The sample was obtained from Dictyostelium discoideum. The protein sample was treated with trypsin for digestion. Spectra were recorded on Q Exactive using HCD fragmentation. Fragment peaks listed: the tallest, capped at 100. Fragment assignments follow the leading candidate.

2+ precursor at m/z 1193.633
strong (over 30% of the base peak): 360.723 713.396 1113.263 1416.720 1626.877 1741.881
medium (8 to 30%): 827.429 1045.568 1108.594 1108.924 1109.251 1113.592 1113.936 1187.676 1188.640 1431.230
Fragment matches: 713.396 -> y6, 827.429 -> y7, 1188.640 -> y10, 1416.720 -> y13, 1626.877 -> y15, 1741.881 -> y16
Interpretation: STTLEIDPINGGYVVNPELQAR
Reliability: 0.90
Mods: none
Monoisotopic mass: 2385.2176 Da
Explained intensity: 52%
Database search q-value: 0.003
Protein: Apoptosis-inducing factor 1, mitochondrial (aif, Q9GRX6)
Protein positions: 363-384
Precursor neutral mass: 2385.251 Da